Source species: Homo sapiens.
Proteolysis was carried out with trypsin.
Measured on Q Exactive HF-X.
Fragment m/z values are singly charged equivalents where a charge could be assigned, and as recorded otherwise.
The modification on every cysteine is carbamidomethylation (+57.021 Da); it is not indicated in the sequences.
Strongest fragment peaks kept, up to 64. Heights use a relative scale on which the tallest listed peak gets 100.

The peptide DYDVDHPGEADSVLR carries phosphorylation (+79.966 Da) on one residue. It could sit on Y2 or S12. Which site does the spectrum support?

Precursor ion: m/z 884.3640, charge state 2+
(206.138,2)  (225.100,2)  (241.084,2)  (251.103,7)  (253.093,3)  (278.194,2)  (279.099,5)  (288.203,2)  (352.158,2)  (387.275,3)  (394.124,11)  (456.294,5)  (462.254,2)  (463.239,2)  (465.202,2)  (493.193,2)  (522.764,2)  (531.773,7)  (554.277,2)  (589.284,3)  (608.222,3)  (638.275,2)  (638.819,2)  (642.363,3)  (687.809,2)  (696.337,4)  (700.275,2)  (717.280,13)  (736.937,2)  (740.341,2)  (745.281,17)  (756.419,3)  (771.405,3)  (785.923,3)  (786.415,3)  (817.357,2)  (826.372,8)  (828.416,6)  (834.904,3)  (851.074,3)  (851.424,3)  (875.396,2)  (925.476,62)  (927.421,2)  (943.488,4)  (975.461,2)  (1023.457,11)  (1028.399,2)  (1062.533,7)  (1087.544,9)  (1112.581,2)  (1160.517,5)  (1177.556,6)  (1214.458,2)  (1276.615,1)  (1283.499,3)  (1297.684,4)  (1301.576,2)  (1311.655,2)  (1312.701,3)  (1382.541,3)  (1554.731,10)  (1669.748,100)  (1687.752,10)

With the modification at S12, the peptide reads DYDVDHPGEADS[+79.9663]VLR. b3 at 394.124, b6 at 745.281 and y9 at 1023.457: consistent with S12, not with Y2.

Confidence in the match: firm
Identified fragments: 288.203 -> y2, 387.275 -> y3, 554.277 -> y4, 740.341 -> y6, 1023.457 -> y9, 1160.517 -> y10, 638.275 -> y11++, 687.809 -> y12++, 279.099 -> b2, 394.124 -> b3, 493.193 -> b4, 608.222 -> b5, 745.281 -> b6, 1028.399 -> b9, 1214.458 -> b11, 456.294 -> y4-H3PO4, 642.363 -> y6-H3PO4, 771.405 -> y7-H3PO4, 828.416 -> y8-H3PO4, 925.476 -> y9-H3PO4, 463.239 -> y9-H3PO4++, 1062.533 -> y10-H3PO4, 531.773 -> y10-H3PO4++, 1177.556 -> y11-H3PO4, 589.284 -> y11-H3PO4++, 1276.615 -> y12-H3PO4, 638.819 -> y12-H3PO4++, 696.337 -> y13-H3PO4++, 1554.731 -> y14-H3PO4, 1283.499 -> b12-H3PO4, 1382.541 -> b13-H3PO4, 251.103 -> a2, 465.202 -> a4, 717.280 -> a6, 225.100 -> DH-CO internal, 253.093 -> DH internal, 352.158 -> VDH internal